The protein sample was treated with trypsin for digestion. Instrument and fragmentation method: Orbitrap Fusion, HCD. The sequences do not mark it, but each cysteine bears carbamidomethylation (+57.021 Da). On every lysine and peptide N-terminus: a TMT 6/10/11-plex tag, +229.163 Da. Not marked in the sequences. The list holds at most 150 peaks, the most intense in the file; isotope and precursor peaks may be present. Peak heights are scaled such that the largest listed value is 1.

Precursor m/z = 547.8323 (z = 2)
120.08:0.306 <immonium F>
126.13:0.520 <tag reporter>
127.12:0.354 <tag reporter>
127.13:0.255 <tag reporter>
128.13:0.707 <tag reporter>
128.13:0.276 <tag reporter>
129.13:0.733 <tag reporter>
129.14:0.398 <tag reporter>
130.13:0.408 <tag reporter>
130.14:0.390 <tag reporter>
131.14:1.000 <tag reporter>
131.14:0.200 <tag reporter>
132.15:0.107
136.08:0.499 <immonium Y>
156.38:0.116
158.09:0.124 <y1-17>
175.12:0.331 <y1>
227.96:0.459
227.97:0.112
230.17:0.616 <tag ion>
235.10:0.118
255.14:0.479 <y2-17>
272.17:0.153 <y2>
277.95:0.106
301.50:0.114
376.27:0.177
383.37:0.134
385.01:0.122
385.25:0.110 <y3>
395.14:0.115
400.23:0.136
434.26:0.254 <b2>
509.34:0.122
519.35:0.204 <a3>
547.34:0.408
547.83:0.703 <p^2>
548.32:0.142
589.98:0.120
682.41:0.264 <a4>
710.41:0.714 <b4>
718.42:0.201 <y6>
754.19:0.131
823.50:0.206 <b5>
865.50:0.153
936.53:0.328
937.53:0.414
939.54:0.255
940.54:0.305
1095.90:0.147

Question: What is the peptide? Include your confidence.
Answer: FGLYLPR - 95%